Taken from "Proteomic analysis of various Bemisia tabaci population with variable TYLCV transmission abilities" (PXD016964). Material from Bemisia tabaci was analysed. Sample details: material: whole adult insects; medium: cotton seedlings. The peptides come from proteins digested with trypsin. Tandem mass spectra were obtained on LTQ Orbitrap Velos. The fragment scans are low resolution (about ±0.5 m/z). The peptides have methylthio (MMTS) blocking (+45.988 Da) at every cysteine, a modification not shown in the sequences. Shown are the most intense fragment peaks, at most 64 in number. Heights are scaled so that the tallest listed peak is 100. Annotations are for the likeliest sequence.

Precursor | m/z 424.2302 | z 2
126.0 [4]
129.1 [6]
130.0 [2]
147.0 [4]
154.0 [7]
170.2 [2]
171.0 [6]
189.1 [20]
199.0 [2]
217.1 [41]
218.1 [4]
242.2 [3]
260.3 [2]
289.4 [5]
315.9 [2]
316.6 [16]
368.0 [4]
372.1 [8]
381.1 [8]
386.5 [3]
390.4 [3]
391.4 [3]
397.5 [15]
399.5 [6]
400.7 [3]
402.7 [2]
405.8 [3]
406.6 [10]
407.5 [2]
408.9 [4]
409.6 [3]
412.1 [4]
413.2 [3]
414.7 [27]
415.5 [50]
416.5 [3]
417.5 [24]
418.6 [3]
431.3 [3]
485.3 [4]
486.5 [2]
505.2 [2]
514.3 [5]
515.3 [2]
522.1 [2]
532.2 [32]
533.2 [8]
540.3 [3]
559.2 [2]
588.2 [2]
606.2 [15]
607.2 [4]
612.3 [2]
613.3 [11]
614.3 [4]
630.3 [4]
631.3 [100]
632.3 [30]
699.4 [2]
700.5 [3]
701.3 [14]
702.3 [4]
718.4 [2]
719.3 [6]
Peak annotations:
147.0  y1 +K
218.1  y2 +A
532.2  y5 +DKA
631.3  y6 +V
316.6  y6++
217.1  b2 +SE
559.2  b5 +VDK
630.3  b6 +A
701.3  b7 +A
129.1  y1-H2O
514.3  y5-H2O
199.0  b2-H2O
612.3  b6-H2O
189.1  a2
613.3  y6-H2O or b6-NH3
415.5  parent-H2O++
533.2  y5 iso1
632.3  y6 iso1
702.3  b7 iso1
Assignment: SEVDKAAK (99%)
Mods: none
Chemical formula: C35H62N10O14
Intensity explained: 61%
Backbone bonds with an ion: 5 of 7
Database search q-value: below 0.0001
Measured neutral mass: 846.446 Da
Order taken from the database: S1-E2, D4-K5